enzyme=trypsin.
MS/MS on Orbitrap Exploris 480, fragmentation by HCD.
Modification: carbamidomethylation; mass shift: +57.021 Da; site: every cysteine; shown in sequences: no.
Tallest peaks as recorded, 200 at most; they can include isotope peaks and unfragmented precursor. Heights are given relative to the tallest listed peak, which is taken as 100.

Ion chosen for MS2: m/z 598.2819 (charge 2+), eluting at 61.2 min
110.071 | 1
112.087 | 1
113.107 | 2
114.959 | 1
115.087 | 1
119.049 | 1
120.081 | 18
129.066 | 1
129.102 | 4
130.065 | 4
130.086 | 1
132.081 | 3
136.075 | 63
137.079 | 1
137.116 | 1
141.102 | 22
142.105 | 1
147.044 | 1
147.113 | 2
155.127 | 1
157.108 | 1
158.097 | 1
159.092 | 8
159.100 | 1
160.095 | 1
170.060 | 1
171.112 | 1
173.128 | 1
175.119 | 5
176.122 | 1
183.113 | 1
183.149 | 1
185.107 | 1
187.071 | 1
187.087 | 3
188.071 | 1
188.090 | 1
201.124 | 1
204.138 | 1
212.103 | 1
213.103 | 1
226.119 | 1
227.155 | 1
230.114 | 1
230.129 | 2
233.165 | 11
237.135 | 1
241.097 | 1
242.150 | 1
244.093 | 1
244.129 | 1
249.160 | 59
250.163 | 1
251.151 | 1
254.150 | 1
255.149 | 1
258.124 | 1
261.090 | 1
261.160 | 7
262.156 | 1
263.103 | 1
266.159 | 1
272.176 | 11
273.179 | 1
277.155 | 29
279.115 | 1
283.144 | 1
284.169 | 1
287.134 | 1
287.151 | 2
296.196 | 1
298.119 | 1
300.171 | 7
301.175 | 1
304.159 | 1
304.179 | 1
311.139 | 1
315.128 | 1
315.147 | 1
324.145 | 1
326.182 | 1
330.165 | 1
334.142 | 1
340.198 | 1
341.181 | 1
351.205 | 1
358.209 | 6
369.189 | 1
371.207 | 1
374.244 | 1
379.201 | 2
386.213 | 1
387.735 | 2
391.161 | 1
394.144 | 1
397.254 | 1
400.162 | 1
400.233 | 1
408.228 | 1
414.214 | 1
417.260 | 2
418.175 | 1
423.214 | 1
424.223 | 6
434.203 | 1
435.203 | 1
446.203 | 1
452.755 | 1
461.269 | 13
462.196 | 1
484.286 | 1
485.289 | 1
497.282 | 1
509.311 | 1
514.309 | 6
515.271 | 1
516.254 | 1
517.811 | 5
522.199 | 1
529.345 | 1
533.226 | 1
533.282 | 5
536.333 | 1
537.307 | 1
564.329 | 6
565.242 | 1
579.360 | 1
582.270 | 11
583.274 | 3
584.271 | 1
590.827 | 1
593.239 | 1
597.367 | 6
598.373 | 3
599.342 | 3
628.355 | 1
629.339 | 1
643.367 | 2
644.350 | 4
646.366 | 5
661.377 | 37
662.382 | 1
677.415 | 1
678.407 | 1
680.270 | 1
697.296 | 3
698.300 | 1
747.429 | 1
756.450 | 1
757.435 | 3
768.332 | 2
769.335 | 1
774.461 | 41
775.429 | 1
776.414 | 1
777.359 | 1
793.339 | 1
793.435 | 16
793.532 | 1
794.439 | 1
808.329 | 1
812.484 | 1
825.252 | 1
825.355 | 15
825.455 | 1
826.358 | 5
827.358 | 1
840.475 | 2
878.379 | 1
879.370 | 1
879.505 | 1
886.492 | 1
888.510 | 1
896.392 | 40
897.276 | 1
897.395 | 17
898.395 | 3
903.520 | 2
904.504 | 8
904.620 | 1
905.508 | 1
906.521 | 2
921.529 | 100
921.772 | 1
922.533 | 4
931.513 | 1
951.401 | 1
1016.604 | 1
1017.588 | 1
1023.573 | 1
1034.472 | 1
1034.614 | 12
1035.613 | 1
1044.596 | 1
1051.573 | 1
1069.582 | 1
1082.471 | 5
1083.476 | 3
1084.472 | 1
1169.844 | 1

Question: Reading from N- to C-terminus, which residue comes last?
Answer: The residue is arginine (R).

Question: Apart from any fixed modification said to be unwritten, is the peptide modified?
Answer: No modification to report.

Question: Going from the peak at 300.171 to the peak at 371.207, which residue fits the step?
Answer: Observed difference: 71.036. Matching residue: alanine (A). Residue mass: 71.037.

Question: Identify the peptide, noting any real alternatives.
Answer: IWAGADFMER
Confidence: very high

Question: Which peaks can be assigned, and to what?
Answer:
175.119  y1
304.159  y2
435.203  y3
582.270  y4
697.296  y5
768.332  y6
825.355  y7
896.392  y8
1082.471  y9
300.171  b2
371.207  b3
157.108  y1-H2O
287.134  y2-NH3
418.175  y3-NH3
565.242  y4-NH3
680.270  y5-NH3
808.329  y7-NH3
878.379  y8-H2O
879.370  y8-NH3
533.226  y9-NH3 2+
272.176  a2
112.087  R-NH3 immonium
120.081  F immonium
159.092  W immonium
160.095  W immonium M+1
176.122  y1 M+1
273.179  a2 M+1
301.175  b2 M+1
583.274  y4 M+1
698.300  y5 M+1
769.335  y6 M+1
826.358  y7 M+1
827.358  y7 M+2
897.395  y8 M+1
898.395  y8 M+2
1083.476  y9 M+1
1084.472  y9 M+2